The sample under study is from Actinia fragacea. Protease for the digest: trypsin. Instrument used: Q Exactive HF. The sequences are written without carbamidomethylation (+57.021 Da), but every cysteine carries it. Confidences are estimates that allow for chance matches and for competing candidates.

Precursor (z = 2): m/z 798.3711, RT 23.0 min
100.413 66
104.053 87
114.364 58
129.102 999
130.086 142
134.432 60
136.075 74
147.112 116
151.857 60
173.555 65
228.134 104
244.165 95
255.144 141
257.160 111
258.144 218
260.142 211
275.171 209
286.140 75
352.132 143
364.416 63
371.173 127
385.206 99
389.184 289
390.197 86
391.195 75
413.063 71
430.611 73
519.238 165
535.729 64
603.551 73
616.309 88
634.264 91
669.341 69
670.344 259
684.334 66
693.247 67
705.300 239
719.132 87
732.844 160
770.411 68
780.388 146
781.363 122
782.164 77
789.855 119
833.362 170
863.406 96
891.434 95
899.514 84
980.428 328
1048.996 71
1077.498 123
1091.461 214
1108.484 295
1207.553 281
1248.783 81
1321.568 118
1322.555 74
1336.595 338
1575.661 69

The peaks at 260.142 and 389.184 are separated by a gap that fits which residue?
Delta = 129.042; match: glutamate (E) (residue mass 129.043).

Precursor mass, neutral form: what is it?
First m/z − 1.00728, then × 2: 1594.728 Da.

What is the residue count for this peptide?
A total of 13 residues.

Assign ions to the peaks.
y1 (147.112); y2 (275.171); y3 (390.197); y4 (519.238); y5 (634.264); y6 (705.300); y7 (833.362); y8 (980.428); y9 (1108.484); y10 (1207.553); y11 (1336.595); y12 2+ (732.844); b2 (260.142); b3 (389.184); b5 (616.309); b7 (891.434); b9 (1077.498); b11 (1321.568); y1-H2O (129.102); y1-NH3 (130.086); y2-H2O (257.160); y2-NH3 (258.144); y9-NH3 (1091.461); b3-H2O (371.173); precursor-NH3 2+ (789.855); internal VQ (228.134); imm. M (104.053)

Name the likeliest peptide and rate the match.
#1 MKEVQFQADEDQK (very high)

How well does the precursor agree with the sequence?
Error in ppm: -1.3 (calculated m/z 798.3721).

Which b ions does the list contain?
b2, b3, b5, b7, b9 and b11.

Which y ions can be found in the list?
y1, y2, y3, y4, y5, y6, y7, y8, y9, y10, y11 and y12.

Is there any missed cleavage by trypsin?
1 missed, following K2.